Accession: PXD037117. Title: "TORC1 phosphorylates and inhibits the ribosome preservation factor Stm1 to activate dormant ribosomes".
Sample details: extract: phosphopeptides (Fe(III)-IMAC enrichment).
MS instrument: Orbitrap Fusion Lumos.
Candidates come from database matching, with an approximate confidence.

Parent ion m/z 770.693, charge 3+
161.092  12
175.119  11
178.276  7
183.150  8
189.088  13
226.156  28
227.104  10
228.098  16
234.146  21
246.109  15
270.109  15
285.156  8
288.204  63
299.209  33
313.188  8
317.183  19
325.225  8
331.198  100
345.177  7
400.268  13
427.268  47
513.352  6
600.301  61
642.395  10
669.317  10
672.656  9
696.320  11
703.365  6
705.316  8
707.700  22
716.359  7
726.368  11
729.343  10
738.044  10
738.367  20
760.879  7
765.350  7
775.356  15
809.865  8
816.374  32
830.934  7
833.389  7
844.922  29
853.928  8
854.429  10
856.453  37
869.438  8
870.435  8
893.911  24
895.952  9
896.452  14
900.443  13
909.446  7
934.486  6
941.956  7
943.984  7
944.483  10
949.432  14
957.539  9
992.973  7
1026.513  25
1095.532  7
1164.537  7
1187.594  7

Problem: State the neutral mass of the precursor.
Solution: The neutral mass is 2309.057 Da, from (m/z − 1.00728) × 3.

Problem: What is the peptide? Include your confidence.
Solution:
1. TSGVQKDKLC[Carbamidomethyl]S[Phospho]PLSEPGDPSK (very high)

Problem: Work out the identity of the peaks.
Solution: a2 (161.09), b2 (189.09), b3-18 (228.10), y2 (234.15), b3 (246.11), int PGD (270.11), int GVQ (285.16), y3-18 (313.19), a4 (317.18), y3 (331.20), b4 (345.18), y6 (600.30), b7 (716.36), y7 (729.34), precursor-98^3+ (738.04), precursor-98^3+ 13C (738.37), y8 (816.37), y16-98^2+ (870.44), b9 (957.54), y10 (1026.51), y11-98 (1095.53)

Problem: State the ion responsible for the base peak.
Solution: The peak at m/z 331.198 belongs to y3, i.e. the last 3 residues (PSK), charge 1+.

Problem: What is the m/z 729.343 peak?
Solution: At m/z 729.343 the ion is y7, which denotes the last 7 residues (EPGDPSK), charge 1+.

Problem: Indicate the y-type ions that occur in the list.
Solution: y2, y3, y6, y7, y8 and y10.

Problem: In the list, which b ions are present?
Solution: b2, b3, b4, b7 and b9.